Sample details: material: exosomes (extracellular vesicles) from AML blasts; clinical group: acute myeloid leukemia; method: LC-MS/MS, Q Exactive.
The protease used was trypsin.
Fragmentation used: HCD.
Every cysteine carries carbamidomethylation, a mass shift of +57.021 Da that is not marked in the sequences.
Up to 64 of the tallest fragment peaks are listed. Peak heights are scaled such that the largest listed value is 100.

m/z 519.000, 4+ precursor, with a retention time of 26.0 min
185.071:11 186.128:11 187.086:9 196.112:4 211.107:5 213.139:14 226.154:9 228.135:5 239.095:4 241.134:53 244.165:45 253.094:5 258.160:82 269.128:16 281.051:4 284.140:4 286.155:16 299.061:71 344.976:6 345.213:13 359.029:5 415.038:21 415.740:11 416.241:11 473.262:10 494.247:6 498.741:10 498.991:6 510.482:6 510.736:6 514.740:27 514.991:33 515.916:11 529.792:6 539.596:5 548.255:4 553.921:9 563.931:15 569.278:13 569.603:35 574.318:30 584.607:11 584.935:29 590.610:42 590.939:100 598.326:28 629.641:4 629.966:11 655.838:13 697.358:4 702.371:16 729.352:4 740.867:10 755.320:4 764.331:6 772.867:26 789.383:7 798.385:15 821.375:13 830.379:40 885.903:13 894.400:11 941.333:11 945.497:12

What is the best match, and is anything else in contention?
1. WVQDSM[Oxidation]DHLDKQTQTPK [confident, 99%]

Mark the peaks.
y2-H2O = 226.154, y4-H2O(2+) = 228.135, y2 = 244.165, a2 = 258.160, b2 = 286.155, y3 = 345.213, y7(2+) = 415.740, y4 = 473.262, p-NH3(4+) = 514.740, p-NH3(4+) M+1 = 514.991, y9(2+) = 529.792, y14(3+) = 553.921, y5 = 574.318, y10(2+) = 598.326, y16(3+) = 629.641, y11(2+) = 655.838, y12-CH4SO(2+) = 697.358, y6 = 702.371, y12(2+) = 729.352, y13-CH4SO(2+) = 740.867, y13(2+) = 772.867, y14-CH4SO(2+) = 798.385, y14-H2O(2+) = 821.375, y14(2+) = 830.379, y15-NH3(2+) = 885.903, y15(2+) = 894.400, y8 = 945.497

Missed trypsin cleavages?
Missed cleavage count: 1; located after K11.